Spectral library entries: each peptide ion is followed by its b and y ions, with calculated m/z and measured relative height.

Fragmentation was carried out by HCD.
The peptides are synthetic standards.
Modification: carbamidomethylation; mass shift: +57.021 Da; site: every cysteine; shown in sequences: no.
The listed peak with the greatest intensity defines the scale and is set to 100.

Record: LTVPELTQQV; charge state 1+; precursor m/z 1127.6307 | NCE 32
215.139; 6% (b2)
246.145; 26% (y2)
374.203; 13% (y3)
475.251; 12% (y4)
540.303; 13% (b5)
653.387; 9% (b6)
814.430; 100% (y7)
882.493; 6% (b8)
913.499; 8% (y8)

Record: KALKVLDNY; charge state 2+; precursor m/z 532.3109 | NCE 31
182.081; 100% (y1)
200.139; 9% (b2)
296.124; 23% (y2)
313.223; 21% (b3)
327.239; 3% (b6(2+))
384.753; 22% (b7(2+))
411.151; 5% (y3)
441.318; 12% (b4)
441.774; 14% (b8(2+))
540.387; 16% (b5)
623.304; 4% (y5)
653.471; 13% (b6)
768.498; 35% (b7)
864.483; 29% (y7)
882.541; 16% (b8)
935.520; 23% (y8)

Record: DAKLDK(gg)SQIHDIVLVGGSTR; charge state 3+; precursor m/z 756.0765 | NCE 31
175.119; 9% (y1)
187.071; 7% (b2)
315.166; 17% (b3)
420.220; 13% (y4)
428.250; 35% (b4)
477.242; 70% (y5)
543.277; 23% (b5)
576.310; 74% (y6)
577.320; 56% (y11(2+))
625.828; 39% (b10(2+))
633.862; 5% (y12(2+))
683.341; 93% (b11(2+))
689.394; 95% (y7)
739.884; 72% (b12(2+))
741.407; 26% (y14(2+))
785.415; 11% (b6)
788.462; 100% (y8)
845.960; 27% (b14(2+))
862.476; 47% (y15(2+))
872.447; 8% (b7)
895.494; 11% (b15(2+))
901.547; 59% (y9)
919.990; 79% (y16(2+))
976.532; 89% (y17(2+))
1000.506; 13% (b8)
1016.573; 79% (y10)
1040.579; 10% (y18(2+))
1113.590; 21% (b9)
1153.632; 39% (y11)
1266.716; 8% (y12)

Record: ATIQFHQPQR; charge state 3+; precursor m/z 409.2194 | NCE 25
173.092; 23% (b2)
175.119; 7% (y1)
200.619; 1% (y3(2+))
303.178; 1% (y2)
333.178; 15% (y5(2+))
400.230; 46% (y3)
406.712; 33% (y6(2+))
470.741; 34% (y7(2+))
526.270; 4% (b9(2+))
527.283; 100% (y8(2+))
528.289; 40% (y4)
577.807; 36% (y9(2+))
665.348; 20% (y5)
812.416; 21% (y6)
940.475; 4% (y7)

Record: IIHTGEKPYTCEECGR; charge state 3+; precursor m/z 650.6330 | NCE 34
175.119; 18% (y1)
227.175; 11% (b2)
364.234; 28% (b3)
392.171; 19% (y3)
521.214; 24% (y4)
586.229; 15% (y9(2+))
743.308; 19% (y12(2+))
793.832; 47% (y13(2+))
810.287; 40% (y6)
862.362; 28% (y14(2+))
911.335; 62% (y7)
1074.398; 25% (y8)
1171.451; 100% (y9)
1485.610; 9% (y12)

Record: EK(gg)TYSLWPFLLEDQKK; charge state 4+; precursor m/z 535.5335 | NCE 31
147.113; 4% (y1)
202.137; 2% (y3(2+))
237.121; 2% (b3(2+))
275.208; 2% (y2)
372.188; 4% (b2)
373.213; 18% (y9(3+))
380.714; 1% (y6(2+))
403.266; 4% (y3)
435.240; 2% (y10(3+))
437.256; 4% (y7(2+))
473.235; 2% (b3)
510.790; 7% (y8(2+))
518.293; 5% (y4)
559.316; 100% (y9(2+))
636.299; 1% (b4)
647.336; 10% (y5)
652.356; 21% (y10(2+))
708.898; 1% (y11(2+))
723.331; 5% (b5)
752.414; 2% (y12(2+))
760.420; 17% (y6)
836.415; 18% (b6)
873.504; 19% (y7)
1020.572; 9% (y8)
1117.625; 6% (y9)

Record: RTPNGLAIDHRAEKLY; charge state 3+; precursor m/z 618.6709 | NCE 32
182.081; 74% (y1)
235.130; 3% (b4(2+))
258.156; 6% (b2)
263.640; 9% (b5(2+))
295.165; 37% (y2)
312.174; 7% (y5(2+))
320.182; 7% (b6(2+))
355.701; 6% (b7(2+))
390.224; 1% (y6(2+))
412.243; 1% (b8(2+))
423.260; 9% (y3)
458.754; 100% (y7(2+))
469.252; 5% (b4)
516.267; 6% (y8(2+))
526.273; 59% (b5)
552.303; 79% (y4)
572.809; 5% (y9(2+))
608.328; 8% (y10(2+))
616.336; 9% (b11(2+))
623.340; 17% (y5)
639.357; 30% (b6)
651.855; 6% (b12(2+))
693.380; 6% (y12(2+))
710.394; 41% (b7)
716.376; 28% (b13(2+))
750.402; 3% (y13(2+))
779.441; 7% (y6)
780.424; 87% (b14(2+))
798.928; 3% (y14(2+))
823.478; 16% (b8)
836.966; 15% (b15(2+))
916.500; 17% (y7)
938.505; 92% (b9)
1031.527; 14% (y8)
1144.611; 5% (y9)
1215.648; 5% (y10)